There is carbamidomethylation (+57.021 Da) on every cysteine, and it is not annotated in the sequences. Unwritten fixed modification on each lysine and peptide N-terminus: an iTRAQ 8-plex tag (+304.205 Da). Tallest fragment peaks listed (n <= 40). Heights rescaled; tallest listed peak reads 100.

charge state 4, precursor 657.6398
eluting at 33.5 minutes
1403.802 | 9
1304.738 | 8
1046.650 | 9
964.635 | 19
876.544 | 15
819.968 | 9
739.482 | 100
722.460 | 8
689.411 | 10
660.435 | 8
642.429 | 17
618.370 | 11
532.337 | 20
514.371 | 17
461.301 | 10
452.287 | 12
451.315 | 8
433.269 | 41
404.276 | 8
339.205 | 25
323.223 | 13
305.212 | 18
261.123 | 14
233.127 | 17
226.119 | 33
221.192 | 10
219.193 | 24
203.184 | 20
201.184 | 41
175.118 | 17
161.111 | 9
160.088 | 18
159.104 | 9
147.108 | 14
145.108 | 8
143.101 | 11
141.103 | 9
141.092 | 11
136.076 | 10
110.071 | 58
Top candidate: QVKPYVEEGLHPQIIIR, almost certain, 99%
PTMs: only the fixed ones
Calculated monoisotopic mass: 2626.5420 Da
Share of listed intensity explained: 65%
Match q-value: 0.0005
Protein: T-complex protein 1 subunit eta (Cct7, P80313)
Protein positions: 107-123
Identified fragments: H immonium at 110.07; Y immonium at 136.08; y1 at 175.12; int(PQ) at 226.12; int(PY-28) at 233.13; int(PY) at 261.12; whole tag at 305.21; int(PQI) at 339.21; b1 at 433.27; int(PQII) at 452.29; y4 at 514.37; b2 at 532.34; y5 at 642.43; y6-17 at 722.46; y6 at 739.48; b9^2 at 819.97; y7 at 876.54; b3 at 964.64; y9 at 1046.65; y11 at 1304.74; y12 at 1403.80

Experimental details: Sample species: Mus musculus. Sample details: material: cultured fibroblast cells; time: 24 h treatment; medium: DMEM with 10% fetal bovine serum; mixed in run: normal NIH-3T3 and Ras-transformed NIH-3T3 cells treated with vehicle (DMSO), geldanamycin, PU-H71 or pochoxime A. Digest: trypsin. Source instrument: TripleTOF 5600.